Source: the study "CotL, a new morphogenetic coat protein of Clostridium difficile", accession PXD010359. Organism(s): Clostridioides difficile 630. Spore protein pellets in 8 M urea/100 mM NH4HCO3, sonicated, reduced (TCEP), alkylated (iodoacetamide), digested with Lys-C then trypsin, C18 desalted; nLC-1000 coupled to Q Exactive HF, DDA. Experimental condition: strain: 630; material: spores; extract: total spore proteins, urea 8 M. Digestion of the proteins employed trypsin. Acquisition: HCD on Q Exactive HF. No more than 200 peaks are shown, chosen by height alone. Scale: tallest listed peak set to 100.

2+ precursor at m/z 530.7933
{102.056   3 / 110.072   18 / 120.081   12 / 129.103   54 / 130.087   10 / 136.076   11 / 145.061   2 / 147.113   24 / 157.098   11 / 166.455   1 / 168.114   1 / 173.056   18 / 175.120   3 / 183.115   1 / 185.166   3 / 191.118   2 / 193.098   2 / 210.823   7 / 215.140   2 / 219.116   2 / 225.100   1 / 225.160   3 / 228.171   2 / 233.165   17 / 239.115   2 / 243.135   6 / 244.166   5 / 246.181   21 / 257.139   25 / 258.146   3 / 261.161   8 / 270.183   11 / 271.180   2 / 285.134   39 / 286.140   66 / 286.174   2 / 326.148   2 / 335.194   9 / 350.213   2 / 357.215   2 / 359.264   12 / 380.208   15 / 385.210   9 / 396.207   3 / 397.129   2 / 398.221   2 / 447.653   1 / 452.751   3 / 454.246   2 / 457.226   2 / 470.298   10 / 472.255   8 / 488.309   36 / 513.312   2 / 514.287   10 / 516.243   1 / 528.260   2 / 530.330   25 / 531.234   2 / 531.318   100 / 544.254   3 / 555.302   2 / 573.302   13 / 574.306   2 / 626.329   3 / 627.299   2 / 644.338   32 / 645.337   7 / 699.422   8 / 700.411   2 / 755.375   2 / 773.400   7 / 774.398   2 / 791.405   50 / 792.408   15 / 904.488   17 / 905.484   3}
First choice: GVIFATHSTK, 99%
Theoretical neutral mass: 1059.5713 Da
Precursor error: +0.7 ppm
Share of listed intensity explained: 42%
Bonds covered: 7 of 9
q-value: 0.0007
Protein match: Signaling protein (CD630_26630, Q182Z6)
Protein positions: 170-179
Organism: Clostridioides difficile
Order taken from the database: G1-V2, S8-T9
Fragment ions: a2 at 129.103 | y7 at 791.405 | y6 at 644.338 | y1 at 147.113 | immonium H at 110.072 | int. IF-CO at 233.165 | y8 at 904.488 | y7 isotope at 792.408 | y5 at 573.302 | immonium F at 120.081 | b3 at 270.183 | b2 at 157.098 | y1-NH3 at 130.087 | y3 at 335.194 | y4 at 472.255 | int. IF at 261.161 | y7-H2O at 773.400 | y6 isotope at 645.337 | y8++ at 452.751 | y7++ at 396.207 | y8 isotope at 905.484 | y6-H2O at 626.329 | y4-H2O at 454.246 | int. TH at 239.115 | int. THS at 326.148 | y7-H2O isotope at 774.398 | y5 isotope at 574.306 | int. HS at 225.100